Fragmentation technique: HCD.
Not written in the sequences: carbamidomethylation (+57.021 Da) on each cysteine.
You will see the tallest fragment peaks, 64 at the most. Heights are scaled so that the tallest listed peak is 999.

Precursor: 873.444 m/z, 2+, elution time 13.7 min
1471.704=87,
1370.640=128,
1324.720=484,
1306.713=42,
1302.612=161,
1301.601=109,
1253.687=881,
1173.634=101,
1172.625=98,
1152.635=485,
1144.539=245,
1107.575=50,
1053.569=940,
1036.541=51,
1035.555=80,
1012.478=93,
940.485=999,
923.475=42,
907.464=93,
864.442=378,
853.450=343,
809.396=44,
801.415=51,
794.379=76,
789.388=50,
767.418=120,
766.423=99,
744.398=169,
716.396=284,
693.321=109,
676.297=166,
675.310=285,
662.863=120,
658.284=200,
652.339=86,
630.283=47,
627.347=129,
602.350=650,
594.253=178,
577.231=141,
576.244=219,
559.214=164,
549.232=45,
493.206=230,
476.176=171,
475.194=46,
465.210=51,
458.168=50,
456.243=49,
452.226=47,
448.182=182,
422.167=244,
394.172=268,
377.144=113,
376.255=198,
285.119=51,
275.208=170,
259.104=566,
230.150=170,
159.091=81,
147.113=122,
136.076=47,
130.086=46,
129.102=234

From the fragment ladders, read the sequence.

With a charge of 2+, the precursor at m/z 873.444 amounts to 1744.873 Da as a neutral molecule.

Here is the y series, read from the C-terminus and starting from water plus a proton (19.018):
y1 147.113: +128.095 = K
y2 275.208: +128.095 = K
y3 376.255: +101.047 = T
y5 602.350: +226.095 = a mass that would fit E + P
y6 716.396: +114.046 = N
y7 853.450: +137.054 = H
y8 940.485: +87.035 = S
y9 1053.569: +113.084 = L/I
y10 1152.635: +99.066 = V
y11 1253.687: +101.052 = T
y12 1324.720: +71.033 = A
Gap between the last y ion and the whole peptide (MH+): 421.16 = an unassigned stretch

Reading from the N-terminal end, the b series starts at a proton (1.007):
b ion 259.104: +258.097 = tentatively E + E
b ion 422.167: +163.063 = Y
b ion 493.206: +71.039 = A
b ion 594.253: +101.047 = T
b ion 693.321: +99.068 = V
b ion 1144.539: +451.218 = an unassigned stretch
b ion 1370.640: +226.101 = a mass that would fit E + P
MH+ - H2O - last b ion: 357.23 = an unassigned stretch

That gives [gap 258.097]YATVLSHN[gap 226.101]TKK; these steps do not settle the rest. I and L are not distinguished.

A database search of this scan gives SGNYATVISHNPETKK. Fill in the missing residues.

The gap of 258.097 is SGN, calculated 258.096.
The gap of 226.101 is PE, calculated 226.095.
Calculated mass 1744.874 Da; observed 1744.873 Da.

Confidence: almost certain, 99%
Interpreted peaks: 129.102 = y1-H2O | 130.086 = y1-NH3 | 136.076 = imm. Y | 147.113 = y1 | 230.150 = int TK | 259.104 = b3 | 275.208 = y2 | 376.255 = y3 | 394.172 = a4 | 422.167 = b4 | 452.226 = int ISHN | 456.243 = int PETK | 465.210 = a5 | 475.194 = b5-H2O | 476.176 = b5-NH3 | 493.206 = b5 | 576.244 = b6-H2O | 577.231 = b6-NH3 | 594.253 = b6 | 602.350 = y5 | 627.347 = y11²⁺ | 662.863 = y12²⁺ | 675.310 = b7-H2O | 676.297 = b7-NH3 | 693.321 = b7 | 716.396 = y6 | 744.398 = y13²⁺ | 801.415 = y14²⁺ | 853.450 = y7 | 864.442 = p-H2O²⁺ | 940.485 = y8 | 1012.478 = b10-H2O | 1035.555 = y9-H2O | 1036.541 = y9-NH3 | 1053.569 = y9 | 1144.539 = b11 | 1152.635 = y10 | 1253.687 = y11 | 1306.713 = y12-H2O | 1324.720 = y12 | 1370.640 = b13